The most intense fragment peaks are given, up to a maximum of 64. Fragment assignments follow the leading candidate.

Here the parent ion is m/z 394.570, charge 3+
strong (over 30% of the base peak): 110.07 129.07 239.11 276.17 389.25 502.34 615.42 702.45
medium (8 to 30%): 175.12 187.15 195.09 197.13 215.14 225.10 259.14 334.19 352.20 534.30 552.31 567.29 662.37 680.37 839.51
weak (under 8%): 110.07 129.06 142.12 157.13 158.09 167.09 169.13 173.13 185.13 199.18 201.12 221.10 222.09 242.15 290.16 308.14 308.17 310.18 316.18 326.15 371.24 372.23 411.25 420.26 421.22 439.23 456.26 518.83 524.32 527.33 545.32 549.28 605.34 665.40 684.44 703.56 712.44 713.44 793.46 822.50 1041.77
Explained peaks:
  175.12 y1 +R
  276.17 y2 +T
  389.25 y3 +L
  502.34 y4 +L
  615.42 y5 +L
  702.45 y6 +S
  839.51 y7 +H
  420.26 y7^2
  527.33 y9^2 +LT
  129.07 b2 +GA
  242.15 b3 +L
  567.29 b6 +THS
  680.37 b7 +L
  793.46 b8 +L
  158.09 y1-NH3
  259.14 y2-NH3
  371.24 y3-H2O
  372.23 y3-NH3
  684.44 y6-H2O
  411.25 y7-H2O^2
  549.28 b6-H2O
  662.37 b7-H2O
  157.13 AL-CO internal
  173.13 SL-CO internal
  185.13 AL internal
  187.15 LT-CO internal
  197.13 LT-H2O internal
  201.12 SL internal
  215.14 LT internal
  221.10 TH-H2O internal
  225.10 HS internal
  239.11 TH internal
  308.14 THS-H2O internal
  326.15 THS internal
  334.19 LTH-H2O internal
  352.20 LTH internal
  439.23 LTHS internal
  110.07 H immonium
Rank 1: GALTHSLLLTR (high, 90%)
PTMs: none
Formula: C52H92N16O15
Explained intensity: 85%
Organism: Homo sapiens
Order not shown by the fragments: G1-A2

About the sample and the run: Sample: Homo sapiens. The data were collected using HCD fragmentation.